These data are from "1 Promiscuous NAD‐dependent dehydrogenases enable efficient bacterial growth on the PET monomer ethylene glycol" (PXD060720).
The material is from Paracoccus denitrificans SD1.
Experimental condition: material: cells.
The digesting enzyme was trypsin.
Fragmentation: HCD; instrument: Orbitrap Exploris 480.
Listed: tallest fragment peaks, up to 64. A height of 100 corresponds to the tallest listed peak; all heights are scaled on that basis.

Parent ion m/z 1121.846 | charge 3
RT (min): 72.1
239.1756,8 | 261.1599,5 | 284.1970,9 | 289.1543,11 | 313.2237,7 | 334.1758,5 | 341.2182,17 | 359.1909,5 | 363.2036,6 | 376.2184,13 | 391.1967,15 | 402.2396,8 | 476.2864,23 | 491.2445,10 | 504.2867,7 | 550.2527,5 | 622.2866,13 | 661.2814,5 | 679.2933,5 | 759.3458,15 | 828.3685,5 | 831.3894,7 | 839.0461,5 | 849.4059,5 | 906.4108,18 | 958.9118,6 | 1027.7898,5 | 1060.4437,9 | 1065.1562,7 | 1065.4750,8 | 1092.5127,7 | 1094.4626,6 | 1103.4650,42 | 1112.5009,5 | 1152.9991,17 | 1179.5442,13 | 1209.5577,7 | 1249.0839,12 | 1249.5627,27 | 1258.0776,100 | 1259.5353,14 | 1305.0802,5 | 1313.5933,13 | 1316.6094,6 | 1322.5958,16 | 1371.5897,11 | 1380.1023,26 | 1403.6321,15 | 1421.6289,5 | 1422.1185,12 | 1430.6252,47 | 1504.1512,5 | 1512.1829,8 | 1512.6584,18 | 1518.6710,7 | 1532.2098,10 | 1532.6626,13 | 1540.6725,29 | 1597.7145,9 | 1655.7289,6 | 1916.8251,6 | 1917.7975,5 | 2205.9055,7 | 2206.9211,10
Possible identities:
1. GILGYTDEPLVSSDFNHDSHSSVFHMDQTK | 0.99
Modifications: none; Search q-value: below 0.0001; Species: Paracoccus denitrificans; Neutral mass: 3362.516 Da; Order not fixed by the main ion series: G1-L3, S12-D14, F15-N16, S22-V23, Q28-K30
Assigned peaks:
376.2184,y(3)+
491.2445,y(4)+
622.2866,y(5)+
759.3458,y(6)+
906.4108,y(7)+
1092.5127,y(9)+
1179.5442,y(10)+
1316.6094,y(11)+
1403.6321,y(12)+
1518.6710,y(13)+
1655.7289,y(14)+
828.3685,y(14)++
1916.8251,y(16)+
958.9118,y(16)++
2205.9055,y(19)+
1103.4650,y(19)++
1152.9991,y(20)++
1209.5577,y(21)++
1258.0776,y(22)++
1322.5958,y(23)++
1380.1023,y(24)++
1430.6252,y(25)++
1512.1829,y(26)++
1540.6725,y(27)++
284.1970,b(3)+
341.2182,b(4)+
504.2867,b(5)+
849.4059,b(8)+
359.1909,y(3)-NH3+
1094.4626,y(19)-H2O++
1249.0839,y(22)-H2O++
1249.5627,y(22)-NH3++
1313.5933,y(23)-H2O++
1371.5897,y(24)-NH3++
1421.6289,y(25)-H2O++
1422.1185,y(25)-NH3++
831.3894,b(8)-H2O+
313.2237,a(4)+
476.2864,a(5)+
334.1758,internal-LGY
2206.9211,y(19)+ isotope